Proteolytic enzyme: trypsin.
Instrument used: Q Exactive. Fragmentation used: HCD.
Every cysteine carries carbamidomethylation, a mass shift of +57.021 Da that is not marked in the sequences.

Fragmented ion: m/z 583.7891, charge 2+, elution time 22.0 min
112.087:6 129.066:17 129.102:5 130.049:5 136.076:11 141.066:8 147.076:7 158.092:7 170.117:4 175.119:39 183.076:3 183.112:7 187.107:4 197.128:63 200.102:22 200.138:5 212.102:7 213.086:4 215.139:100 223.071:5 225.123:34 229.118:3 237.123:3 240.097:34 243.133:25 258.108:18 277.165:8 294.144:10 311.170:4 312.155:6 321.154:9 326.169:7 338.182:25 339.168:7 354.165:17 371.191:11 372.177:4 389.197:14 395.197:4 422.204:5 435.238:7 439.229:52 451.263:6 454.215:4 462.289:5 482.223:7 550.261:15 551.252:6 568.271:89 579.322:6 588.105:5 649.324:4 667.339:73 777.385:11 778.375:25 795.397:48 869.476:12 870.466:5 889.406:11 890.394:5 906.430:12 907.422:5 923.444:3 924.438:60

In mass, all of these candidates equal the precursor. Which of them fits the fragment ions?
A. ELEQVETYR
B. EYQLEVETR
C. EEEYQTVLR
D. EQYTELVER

Answer: A (ELEQVETYR). Matching b and y ions: 9 for A, 1 for B, 1 for C and 2 for D.

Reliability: firm
Matched peaks: a2 = 215.14, y4 = 568.27, y5 = 667.34, y7 = 924.44, y3 = 439.23, y6 = 795.40, y1 = 175.12, internal EQ-H2O = 240.10, b2-H2O = 225.12, y2 = 338.18, y6-NH3 = 778.38, b2 = 243.13, internal EQ = 258.11, b3-H2O = 354.17, y4-H2O = 550.26, y6-H2O(2+) = 389.20, y7-H2O = 906.43, internal LEQ = 371.19, immonium Y = 136.08, y6-H2O = 777.39, y2-NH3 = 321.15, b4-H2O = 482.22, y1-NH3 = 158.09, immonium R-NH3 = 112.09, y7-NH3 = 907.42, y3-NH3 = 422.20, y7-NH3(2+) = 454.22, b3 = 372.18, y5-H2O = 649.32, internal VE = 229.12